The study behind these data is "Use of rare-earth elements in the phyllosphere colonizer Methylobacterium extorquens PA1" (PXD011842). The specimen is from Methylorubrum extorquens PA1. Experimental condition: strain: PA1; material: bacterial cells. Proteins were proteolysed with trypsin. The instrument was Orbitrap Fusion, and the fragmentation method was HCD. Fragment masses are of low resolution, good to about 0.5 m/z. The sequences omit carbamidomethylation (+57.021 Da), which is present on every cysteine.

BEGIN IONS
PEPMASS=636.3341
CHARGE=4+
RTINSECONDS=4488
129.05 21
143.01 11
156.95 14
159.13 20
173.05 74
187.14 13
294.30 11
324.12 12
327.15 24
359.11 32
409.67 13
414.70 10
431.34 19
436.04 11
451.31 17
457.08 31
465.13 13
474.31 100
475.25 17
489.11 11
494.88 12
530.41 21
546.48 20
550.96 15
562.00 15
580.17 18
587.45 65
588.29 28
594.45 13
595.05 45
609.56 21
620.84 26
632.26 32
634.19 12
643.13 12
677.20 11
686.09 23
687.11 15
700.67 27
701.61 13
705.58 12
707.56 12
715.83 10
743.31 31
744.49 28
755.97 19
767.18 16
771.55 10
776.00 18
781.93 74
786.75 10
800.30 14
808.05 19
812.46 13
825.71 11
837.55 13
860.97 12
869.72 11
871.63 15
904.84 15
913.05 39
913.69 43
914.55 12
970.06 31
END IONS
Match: SLNERAEAGEDLKAEAGTLLDLAR, probability 0.99
Mods: none; Chemical formula: C106H180N32O40; Error: +1.5 ppm; Intensity explained: 37%; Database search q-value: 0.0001; Protein: Chaperone protein HtpG (htpG, A9W1H7); Location: 571-594; Order not shown by the fragments: S1-E7, A8-D11, L12-K13, A14-L19, L22-R24
Peak labels: 359.11: y3, 474.31: y4, 587.45: y5, 294.30: y5^2+, 686.09: y13^2+, 800.30: b7, 707.56: b13^2+, 913.05: b18-18^2+, 173.05: a2, 700.67: y6 or y20^3+, 743.31: b14^2+ or y14^2+, 871.63: b17^2+ or b8, 632.26: p-18^4+, 475.25: y4 13C, 588.29: y5 13C